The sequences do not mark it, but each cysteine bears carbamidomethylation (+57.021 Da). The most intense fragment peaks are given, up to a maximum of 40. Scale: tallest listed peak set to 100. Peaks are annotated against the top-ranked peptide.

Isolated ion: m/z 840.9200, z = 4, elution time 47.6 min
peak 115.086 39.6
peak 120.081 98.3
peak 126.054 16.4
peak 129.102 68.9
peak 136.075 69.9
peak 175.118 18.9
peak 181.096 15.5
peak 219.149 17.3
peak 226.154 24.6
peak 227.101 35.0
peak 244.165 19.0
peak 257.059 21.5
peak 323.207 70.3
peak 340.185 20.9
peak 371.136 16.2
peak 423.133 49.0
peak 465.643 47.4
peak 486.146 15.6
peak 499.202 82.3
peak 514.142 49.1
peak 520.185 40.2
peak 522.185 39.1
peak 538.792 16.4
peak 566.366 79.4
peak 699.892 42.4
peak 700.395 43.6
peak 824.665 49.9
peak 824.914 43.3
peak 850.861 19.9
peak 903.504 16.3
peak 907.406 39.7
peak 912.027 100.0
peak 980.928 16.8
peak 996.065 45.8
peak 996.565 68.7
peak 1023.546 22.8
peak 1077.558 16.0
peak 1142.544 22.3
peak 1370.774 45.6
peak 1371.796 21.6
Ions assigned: imm F 120.081, y1-H2O 129.102, y2-H2O 226.154, y2 244.165, internal PPK 323.207, internal PEL 340.185, y5 566.366, y17-NH3²⁺ 903.504, y17²⁺ 912.027, y19²⁺ 996.065, y19²⁺ M+1 996.565, y13 1370.774
Likeliest peptide: (ac)-SCDTPPPCPRCPAPELLGGPSVFLFPPKPK - 0.60

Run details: Sample: Homo sapiens. Sample details: material: urine; clinical group: healthy; extract: protein fraction (ultrafiltration retentate, digested); fraction: fraction 6; method: LC-MS/MS, Q Exactive. Frag. method: HCD.